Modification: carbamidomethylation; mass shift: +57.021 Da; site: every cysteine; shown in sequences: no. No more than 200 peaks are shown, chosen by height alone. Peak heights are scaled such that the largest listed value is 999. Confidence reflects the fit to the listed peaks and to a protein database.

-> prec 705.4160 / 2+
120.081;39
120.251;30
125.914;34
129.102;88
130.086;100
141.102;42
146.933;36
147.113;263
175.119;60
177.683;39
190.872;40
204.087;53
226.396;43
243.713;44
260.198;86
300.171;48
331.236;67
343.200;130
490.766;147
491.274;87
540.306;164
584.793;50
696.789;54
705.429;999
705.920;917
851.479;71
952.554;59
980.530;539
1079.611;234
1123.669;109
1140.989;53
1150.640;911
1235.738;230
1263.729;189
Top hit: IWLRPGQEVAIK - 0.99
PTMs: none
Chemical formula: C66H108N18O16
Monoisotopic mass: 1408.8191 Da
Share of listed intensity explained: 48%
Bonds covered: 6 of 11
Protein match: Nuclear pore membrane glycoprotein 210 (LOC113491631, A0A7E5V897)
Organism: Trichoplusia ni
Matched peaks: 1150.640 (b10) | 980.530 (b8) | 147.113 (y1) | 1079.611 (b9) | 1263.729 (b11) | 540.306 (b9²⁺) | 490.766 (b8²⁺) | 130.086 (y1-NH3) | 129.102 (y1-H2O) | 260.198 (y2) | 851.479 (b7) | 331.236 (y3) | 300.171 (b2)

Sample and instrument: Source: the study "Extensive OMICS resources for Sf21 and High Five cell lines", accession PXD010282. Species listed for the study: Spodoptera frugiperda and Trichoplusia ni. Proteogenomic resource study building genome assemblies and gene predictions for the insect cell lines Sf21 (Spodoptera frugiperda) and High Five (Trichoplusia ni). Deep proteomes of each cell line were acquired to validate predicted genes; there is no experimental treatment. Sample details: strain: High Five; material: cells; extract: tryptic peptides, high pH reversed-phase prefractionated; method: MaxQuant Andromeda peak list, HCD FTMS. Proteolysis: trypsin. The peak lists were processed by MaxQuant, which moves fragments of known charge to their 1+ m/z.